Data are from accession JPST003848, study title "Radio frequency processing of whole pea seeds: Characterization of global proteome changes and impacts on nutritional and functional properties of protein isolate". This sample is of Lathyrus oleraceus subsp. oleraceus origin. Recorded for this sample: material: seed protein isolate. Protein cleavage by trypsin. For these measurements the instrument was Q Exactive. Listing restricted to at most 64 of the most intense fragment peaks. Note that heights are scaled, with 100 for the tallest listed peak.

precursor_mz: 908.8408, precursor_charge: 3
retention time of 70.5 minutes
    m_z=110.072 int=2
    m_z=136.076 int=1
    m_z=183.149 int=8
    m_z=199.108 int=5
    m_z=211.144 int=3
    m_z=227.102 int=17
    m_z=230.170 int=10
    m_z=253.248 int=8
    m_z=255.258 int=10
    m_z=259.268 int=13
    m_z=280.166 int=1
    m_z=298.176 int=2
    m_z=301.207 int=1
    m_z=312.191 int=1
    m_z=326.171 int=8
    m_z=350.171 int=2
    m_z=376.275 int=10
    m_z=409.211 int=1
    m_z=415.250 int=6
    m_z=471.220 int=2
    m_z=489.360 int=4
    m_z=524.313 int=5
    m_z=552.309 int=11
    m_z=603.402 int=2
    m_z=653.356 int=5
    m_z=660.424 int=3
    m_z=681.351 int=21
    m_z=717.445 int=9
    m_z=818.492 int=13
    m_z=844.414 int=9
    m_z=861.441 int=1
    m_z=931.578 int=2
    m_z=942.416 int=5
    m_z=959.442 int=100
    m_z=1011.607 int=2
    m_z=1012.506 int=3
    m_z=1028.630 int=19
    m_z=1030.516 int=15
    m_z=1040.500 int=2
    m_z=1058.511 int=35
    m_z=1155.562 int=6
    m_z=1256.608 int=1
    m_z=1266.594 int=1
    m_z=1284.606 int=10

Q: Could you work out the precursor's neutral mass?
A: By the relation M = (m/z − 1.00728) × 3, M is 2723.501 Da.

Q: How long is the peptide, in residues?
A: Length: 21 residues.

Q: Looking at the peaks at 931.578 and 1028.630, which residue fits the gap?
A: The gap equals 97.052 and corresponds to proline (P), which has a residue mass of 97.053.

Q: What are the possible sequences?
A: [TMT6plex]-ANHEYDVPEVISLPITGGNLK[TMT6plex]
Match probability: 0.99

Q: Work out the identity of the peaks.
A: H immonium = 110.072, Y immonium = 136.076, int LP-CO = 183.149, int PE-CO = 199.108, int LP = 211.144, int PE = 227.102, whole tag = 230.170, int SLP-H2O = 280.166, int SLP = 298.176, b1 = 301.207, int PIT = 312.191, int VPE = 326.171, y1 = 376.275, b2 = 415.250, b6-H2O++ = 471.220, y2 = 489.360, a3 = 524.313, b3 = 552.309, y3 = 603.402, a4 = 653.356, y4 = 660.424, b4 = 681.351, y5 = 717.445, y6 = 818.492, b5 = 844.414, y7 = 931.578, b6-NH3 = 942.416, b6 = 959.442, y8-NH3 = 1011.607, y8 = 1028.630, a7 = 1030.516, b7-H2O = 1040.500, b7 = 1058.511, b8 = 1155.562, a9 = 1256.608, b9-H2O = 1266.594, b9 = 1284.606

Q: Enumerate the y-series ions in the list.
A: y1, y2, y3, y4, y5, y6, y7 and y8.